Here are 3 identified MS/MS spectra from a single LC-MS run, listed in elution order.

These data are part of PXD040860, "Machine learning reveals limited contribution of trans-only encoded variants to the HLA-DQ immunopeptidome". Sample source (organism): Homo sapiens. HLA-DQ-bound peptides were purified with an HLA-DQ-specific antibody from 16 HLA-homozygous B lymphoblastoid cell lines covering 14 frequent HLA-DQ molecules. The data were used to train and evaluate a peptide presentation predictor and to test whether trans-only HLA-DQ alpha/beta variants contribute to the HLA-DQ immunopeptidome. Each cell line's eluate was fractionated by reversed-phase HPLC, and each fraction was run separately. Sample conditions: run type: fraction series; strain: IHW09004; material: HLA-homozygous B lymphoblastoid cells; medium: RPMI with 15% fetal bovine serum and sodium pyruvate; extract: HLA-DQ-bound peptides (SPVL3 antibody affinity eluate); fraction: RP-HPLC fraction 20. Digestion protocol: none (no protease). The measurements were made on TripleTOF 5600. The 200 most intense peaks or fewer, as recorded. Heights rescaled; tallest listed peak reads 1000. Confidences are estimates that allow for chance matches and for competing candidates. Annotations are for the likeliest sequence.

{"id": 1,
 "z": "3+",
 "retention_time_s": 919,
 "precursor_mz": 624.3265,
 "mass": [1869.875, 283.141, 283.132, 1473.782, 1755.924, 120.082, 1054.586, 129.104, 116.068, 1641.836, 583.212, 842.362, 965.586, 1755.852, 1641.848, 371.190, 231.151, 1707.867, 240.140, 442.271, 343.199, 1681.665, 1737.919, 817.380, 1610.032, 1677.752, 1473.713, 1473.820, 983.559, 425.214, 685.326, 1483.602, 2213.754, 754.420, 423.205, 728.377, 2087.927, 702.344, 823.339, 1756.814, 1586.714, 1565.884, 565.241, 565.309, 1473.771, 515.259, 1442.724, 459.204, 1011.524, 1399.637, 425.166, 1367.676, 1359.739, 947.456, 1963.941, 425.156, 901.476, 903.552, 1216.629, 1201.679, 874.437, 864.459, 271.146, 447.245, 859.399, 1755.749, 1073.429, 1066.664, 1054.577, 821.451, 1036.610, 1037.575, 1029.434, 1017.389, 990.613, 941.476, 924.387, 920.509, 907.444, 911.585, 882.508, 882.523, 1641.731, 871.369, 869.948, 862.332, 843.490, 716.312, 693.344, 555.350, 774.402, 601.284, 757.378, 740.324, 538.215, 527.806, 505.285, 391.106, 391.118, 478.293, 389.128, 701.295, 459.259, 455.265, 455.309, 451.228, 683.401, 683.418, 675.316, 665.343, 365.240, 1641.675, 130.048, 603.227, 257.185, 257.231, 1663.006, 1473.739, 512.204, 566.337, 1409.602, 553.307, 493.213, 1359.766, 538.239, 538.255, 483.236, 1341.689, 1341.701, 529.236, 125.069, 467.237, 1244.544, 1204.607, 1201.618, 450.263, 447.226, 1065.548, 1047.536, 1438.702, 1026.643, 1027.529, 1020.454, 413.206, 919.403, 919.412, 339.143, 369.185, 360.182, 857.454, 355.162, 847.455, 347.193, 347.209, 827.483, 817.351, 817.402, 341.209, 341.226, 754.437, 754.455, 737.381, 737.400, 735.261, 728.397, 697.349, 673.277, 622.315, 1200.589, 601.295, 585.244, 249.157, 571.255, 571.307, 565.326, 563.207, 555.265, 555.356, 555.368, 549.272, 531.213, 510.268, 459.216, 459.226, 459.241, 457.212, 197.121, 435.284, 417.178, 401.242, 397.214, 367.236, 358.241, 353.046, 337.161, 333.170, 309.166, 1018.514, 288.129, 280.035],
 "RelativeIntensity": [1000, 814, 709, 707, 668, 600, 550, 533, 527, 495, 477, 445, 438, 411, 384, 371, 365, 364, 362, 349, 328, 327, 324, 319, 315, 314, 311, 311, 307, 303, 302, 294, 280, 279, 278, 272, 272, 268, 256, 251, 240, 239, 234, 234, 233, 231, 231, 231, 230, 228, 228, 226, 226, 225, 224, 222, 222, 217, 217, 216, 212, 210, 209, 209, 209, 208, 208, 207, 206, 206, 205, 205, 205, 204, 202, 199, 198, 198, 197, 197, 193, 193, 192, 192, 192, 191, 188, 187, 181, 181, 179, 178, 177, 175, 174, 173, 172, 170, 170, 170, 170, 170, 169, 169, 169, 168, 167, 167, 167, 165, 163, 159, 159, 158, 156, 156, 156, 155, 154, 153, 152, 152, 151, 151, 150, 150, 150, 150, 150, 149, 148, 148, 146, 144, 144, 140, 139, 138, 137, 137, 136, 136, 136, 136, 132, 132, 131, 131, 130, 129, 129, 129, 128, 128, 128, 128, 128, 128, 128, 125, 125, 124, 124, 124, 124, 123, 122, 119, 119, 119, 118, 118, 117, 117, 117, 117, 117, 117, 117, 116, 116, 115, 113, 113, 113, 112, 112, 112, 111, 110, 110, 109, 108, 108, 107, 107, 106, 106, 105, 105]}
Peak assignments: imm F (120.082) | y3-H2O+ (283.141) | b3+ (343.199) | b4+ (442.271) | y15+++ (510.268) | b10++ (527.806) | b5+ (555.350) | b6+ (683.418) | b14-H2O++ (728.377) | b14++ (737.400) | b7+ (754.455) | y8+ (817.380) | b16++ (821.451) | b17-NH3++ (869.948) | b8+ (882.508) | b9+ (983.559) | b10-NH3+ (1037.575) | b10+ (1054.586) | b11+ (1201.679) | b13-H2O+ (1341.701) | b13+ (1359.739) | b14+ (1473.771) | b16+ (1641.848) | b17-H2O+ (1737.919) | b17+ (1755.924)
Proposed sequence: VDKVIQAQTAFSANPANP
ID confidence: 99%
Chemical formula: C82H131N23O27 | Precursor error: -0.4 ppm | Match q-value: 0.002 | Neutral mass: 1869.958 Da

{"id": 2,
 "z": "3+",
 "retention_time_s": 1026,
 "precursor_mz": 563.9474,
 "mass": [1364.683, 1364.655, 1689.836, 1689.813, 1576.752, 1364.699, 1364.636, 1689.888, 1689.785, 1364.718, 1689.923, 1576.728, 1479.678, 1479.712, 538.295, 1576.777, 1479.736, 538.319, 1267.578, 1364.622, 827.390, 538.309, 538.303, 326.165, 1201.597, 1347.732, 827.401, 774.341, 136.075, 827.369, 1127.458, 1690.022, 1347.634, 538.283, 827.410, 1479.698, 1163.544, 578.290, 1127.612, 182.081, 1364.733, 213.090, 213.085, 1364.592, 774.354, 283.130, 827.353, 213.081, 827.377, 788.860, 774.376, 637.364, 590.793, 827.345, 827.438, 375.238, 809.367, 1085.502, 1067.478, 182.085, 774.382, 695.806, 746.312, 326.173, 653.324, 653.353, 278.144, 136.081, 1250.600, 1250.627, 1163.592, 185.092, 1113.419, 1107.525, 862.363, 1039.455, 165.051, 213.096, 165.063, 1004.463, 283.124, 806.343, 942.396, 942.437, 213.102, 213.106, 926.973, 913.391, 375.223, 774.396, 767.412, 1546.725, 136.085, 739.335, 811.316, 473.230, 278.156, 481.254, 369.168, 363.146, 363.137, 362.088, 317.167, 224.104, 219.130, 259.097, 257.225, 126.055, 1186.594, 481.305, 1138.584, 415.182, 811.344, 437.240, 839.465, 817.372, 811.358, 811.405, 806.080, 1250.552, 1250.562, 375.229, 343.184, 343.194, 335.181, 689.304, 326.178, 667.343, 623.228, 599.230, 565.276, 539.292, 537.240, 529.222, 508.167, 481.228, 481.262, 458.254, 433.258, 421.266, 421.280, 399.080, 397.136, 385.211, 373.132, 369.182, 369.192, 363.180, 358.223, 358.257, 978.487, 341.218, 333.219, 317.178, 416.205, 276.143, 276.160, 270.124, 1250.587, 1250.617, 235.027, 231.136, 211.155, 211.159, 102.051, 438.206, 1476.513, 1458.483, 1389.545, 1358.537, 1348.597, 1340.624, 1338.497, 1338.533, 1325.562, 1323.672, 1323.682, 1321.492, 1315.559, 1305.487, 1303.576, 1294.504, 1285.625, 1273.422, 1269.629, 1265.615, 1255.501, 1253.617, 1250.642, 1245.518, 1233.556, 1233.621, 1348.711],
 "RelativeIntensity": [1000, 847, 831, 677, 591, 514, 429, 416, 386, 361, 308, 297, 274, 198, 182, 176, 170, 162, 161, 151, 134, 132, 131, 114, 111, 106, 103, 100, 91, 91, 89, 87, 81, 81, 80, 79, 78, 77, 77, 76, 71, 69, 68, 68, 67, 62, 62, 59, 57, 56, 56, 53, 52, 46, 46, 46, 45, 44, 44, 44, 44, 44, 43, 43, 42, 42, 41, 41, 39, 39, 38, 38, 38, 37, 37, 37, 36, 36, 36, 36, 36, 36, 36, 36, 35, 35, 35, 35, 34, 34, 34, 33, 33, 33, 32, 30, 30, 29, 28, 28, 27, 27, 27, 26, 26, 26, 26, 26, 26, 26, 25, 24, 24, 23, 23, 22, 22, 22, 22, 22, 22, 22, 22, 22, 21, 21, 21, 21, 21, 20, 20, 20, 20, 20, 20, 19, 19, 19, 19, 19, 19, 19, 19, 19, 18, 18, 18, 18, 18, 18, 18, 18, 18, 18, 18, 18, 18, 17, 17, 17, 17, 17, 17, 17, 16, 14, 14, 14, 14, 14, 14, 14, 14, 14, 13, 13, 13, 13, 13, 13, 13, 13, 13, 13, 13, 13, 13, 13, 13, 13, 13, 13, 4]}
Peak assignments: imm Y (136.075) | y1+ (182.081) | y3++ (219.130) | b3+ (326.173) | y4+ (538.295) | y9++ (590.793) | y5+ (653.324) | y7-NH3+ (978.487) | y9-NH3+ (1163.544) | y10-NH3+ (1250.600) | y11-NH3+ (1347.634) | y11+ (1364.683) | y12+ (1479.698) | y13+ (1576.752) | parent+ (1689.836)
Proposed sequence: LPDPSGQWRDTRVY
ID confidence: 99%
Chemical formula: C75H112N22O23 | Precursor error: -4.0 ppm | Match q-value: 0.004 | Neutral mass: 1688.820 Da

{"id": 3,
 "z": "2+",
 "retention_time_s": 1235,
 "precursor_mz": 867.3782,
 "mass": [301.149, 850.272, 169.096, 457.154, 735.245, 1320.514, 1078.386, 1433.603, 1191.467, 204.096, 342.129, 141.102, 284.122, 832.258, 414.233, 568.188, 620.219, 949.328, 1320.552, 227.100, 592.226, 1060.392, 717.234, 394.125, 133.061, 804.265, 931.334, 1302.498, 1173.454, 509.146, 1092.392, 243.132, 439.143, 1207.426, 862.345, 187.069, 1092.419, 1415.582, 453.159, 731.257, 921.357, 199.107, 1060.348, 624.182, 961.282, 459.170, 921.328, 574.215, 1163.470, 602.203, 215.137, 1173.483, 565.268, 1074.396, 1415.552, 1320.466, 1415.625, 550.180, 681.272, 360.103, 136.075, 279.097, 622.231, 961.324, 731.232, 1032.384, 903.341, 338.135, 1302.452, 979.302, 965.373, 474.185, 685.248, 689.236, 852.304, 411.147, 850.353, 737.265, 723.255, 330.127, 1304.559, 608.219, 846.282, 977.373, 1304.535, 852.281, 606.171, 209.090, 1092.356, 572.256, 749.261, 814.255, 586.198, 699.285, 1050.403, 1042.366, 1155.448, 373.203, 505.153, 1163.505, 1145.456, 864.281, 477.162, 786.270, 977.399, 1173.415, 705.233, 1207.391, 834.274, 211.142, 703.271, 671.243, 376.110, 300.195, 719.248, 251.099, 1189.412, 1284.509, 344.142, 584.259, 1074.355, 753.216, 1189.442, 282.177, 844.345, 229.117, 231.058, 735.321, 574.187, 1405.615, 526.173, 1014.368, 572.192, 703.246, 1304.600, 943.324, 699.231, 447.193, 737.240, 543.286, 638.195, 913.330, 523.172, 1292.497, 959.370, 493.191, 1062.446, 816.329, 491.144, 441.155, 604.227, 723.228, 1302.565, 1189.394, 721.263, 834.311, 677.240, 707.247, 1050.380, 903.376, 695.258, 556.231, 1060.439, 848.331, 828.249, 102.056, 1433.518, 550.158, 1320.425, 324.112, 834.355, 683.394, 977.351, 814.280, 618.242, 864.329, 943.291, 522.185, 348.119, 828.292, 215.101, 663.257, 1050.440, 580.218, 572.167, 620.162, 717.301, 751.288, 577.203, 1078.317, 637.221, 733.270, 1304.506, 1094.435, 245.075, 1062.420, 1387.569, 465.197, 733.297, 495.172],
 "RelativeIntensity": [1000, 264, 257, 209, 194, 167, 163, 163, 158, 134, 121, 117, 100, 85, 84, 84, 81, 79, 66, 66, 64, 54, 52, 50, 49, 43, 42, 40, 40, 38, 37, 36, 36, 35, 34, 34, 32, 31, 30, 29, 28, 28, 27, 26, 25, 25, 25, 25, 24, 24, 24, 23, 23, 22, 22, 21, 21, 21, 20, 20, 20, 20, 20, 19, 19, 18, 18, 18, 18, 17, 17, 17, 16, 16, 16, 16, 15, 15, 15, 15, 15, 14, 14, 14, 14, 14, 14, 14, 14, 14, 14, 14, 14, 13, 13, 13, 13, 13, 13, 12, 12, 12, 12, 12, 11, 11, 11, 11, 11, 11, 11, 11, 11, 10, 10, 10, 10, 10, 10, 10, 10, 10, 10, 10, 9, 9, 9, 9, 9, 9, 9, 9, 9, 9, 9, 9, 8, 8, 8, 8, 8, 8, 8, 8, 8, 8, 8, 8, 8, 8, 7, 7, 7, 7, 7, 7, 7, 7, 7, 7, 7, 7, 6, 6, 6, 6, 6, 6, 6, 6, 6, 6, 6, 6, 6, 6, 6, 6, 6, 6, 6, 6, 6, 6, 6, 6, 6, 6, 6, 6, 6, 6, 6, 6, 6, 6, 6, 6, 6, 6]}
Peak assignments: imm E (102.056) | y1+ (133.061) | imm Y (136.075) | PA-CO internal (141.102) | PA internal (169.096) | y2-NH3+ (187.069) | EP-CO internal (199.107) | y2+ (204.096) | EP-H2O internal (209.090) | IP internal (211.142) | DV internal (215.101) | a2+ (215.137) | EP internal (227.100) | VE internal (229.117) | b2+ (243.132) | ED internal (245.075) | DY internal (279.097) | y3-NH3+ (284.122) | y3+ (301.149) | DDV internal (330.127) | PED internal (342.129) | DVE internal (344.142) | EDD internal (360.103) | DDY internal (394.125) | y4+ (414.233) | PEDD internal (457.154) | DDVE internal (459.170) | YDDV internal (493.191) | y5+ (543.286) | b5+ (584.259) | PEDDY internal (620.219) | b6-H2O+ (681.272) | b6+ (699.285) | PEDDYD internal (735.245) | a7+ (834.355) | b7-H2O+ (844.345) | b7+ (862.345) | b8-H2O+ (959.370) | b8+ (977.373) | b9-H2O+ (1074.396) | b9+ (1092.392) | a10+ (1163.470) | b10-H2O+ (1173.454) | b10+ (1191.467) | b11-H2O+ (1302.498) | b11+ (1320.514) | b12-H2O+ (1415.582) | b12+ (1433.603)
Proposed sequence: IEPEDDYDDVEIPAN
ID confidence: 99%
Chemical formula: C74H108N16O32 | Precursor error: +5.9 ppm | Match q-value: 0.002 | Neutral mass: 1732.742 Da